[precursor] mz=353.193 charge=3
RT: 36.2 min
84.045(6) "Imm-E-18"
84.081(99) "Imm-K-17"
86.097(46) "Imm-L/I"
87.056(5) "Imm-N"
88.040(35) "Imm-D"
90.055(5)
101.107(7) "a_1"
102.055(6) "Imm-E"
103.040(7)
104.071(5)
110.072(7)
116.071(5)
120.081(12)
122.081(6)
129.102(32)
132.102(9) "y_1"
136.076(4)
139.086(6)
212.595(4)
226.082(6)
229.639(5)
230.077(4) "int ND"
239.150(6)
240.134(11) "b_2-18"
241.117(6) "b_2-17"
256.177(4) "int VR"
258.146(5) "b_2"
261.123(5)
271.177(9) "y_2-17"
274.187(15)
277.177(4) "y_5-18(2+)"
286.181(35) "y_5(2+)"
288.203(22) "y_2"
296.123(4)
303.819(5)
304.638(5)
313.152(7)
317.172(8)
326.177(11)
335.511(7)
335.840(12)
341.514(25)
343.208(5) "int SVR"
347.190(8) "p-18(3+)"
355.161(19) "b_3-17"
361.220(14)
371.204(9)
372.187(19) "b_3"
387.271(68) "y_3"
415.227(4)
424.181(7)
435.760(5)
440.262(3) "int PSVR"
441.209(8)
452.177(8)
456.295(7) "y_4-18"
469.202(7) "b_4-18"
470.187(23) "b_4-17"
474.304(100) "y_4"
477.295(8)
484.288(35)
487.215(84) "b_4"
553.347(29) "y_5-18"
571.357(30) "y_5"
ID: KENDPSVRL
Estimated confidence: secure
Modified residues: none
Elemental formula: C44H76N14O16
Theoretical neutral mass: 1056.5564 Da
From protein: Integrator complex subunit 4 (INTS4, Q96HW7)
Taxon: Homo sapiens
Neutral mass: 1056.557 Da
Order not shown by the fragments: K1-E2

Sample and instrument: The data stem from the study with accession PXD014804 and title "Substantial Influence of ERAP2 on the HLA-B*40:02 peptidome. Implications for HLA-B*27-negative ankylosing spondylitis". The sample was sourced from Homo sapiens. Sample details: strain: HMy2.C1R transfected with HLA-B*40:02; material: B lymphoblastoid cells; extract: HLA class I-bound peptides (W6/32 immunoaffinity, acid elution). Protease digestion: not performed. Mass spectrometer Q Exactive, fragmentation HCD.